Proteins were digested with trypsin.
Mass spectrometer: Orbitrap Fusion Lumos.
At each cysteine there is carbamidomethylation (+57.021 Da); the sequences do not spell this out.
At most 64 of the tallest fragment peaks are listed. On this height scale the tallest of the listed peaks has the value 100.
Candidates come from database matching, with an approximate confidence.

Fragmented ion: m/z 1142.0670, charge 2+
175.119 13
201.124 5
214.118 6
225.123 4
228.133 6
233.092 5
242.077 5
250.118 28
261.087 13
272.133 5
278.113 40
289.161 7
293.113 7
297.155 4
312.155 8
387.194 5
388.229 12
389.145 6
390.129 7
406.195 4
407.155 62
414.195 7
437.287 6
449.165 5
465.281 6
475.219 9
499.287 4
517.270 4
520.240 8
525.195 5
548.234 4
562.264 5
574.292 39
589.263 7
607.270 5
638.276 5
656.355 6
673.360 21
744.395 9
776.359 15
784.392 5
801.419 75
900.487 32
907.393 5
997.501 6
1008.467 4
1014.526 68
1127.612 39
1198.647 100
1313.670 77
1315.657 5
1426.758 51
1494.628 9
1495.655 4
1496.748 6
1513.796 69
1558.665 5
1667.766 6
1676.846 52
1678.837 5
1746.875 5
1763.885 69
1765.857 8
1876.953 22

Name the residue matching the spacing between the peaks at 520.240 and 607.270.
Here the gap is 87.030, a match for serine (S) with its residue mass of 87.032.

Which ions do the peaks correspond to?
175.119 is y1+ +R, 289.161 is y2+ +N, 388.229 is y3+ +V, 517.270 is y4+ +E, 574.292 is y5+ +G, 673.360 is y6+ +V, 744.395 is y7+ +A, 801.419 is y8+ +G, 900.487 is y9+ +V, 1014.526 is y10+ +N, 1127.612 is y11+ +L, 1198.647 is y12+ +A, 1313.670 is y13+ +D, 1426.758 is y14+ +L, 1513.796 is y15+ +S, 1676.846 is y16+ +Y, 1763.885 is y17+ +S, 1876.953 is y18+ +L, 278.113 is b2+ +NY, 407.155 is b3+ +E, 520.240 is b4+ +L, 607.270 is b5+ +S, 272.133 is y2-NH3+, 784.392 is y8-NH3+, 997.501 is y10-NH3+, 1746.875 is y17-NH3+, 261.087 is b2-NH3+, 389.145 is b3-H2O+, 390.129 is b3-NH3+, 589.263 is b5-H2O+, 250.118 is a2+, 201.124 is int LS, 214.118 is int NV, 228.133 is int LN, 293.113 is int YE, 406.195 is int YEL, 414.195 is int DALN

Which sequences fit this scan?
NYELSYSLDALNVGAVGEVNR
Confidence: 99%
Next best: none close

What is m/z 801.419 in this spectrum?
It is y8+ at m/z 801.419: the last 8 residues (GAVGEVNR), charge 1+.

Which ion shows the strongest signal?
The annotation at m/z 1198.647 is y12+, which stands for the last 12 residues (ALNVGAVGEVNR), charge 1+.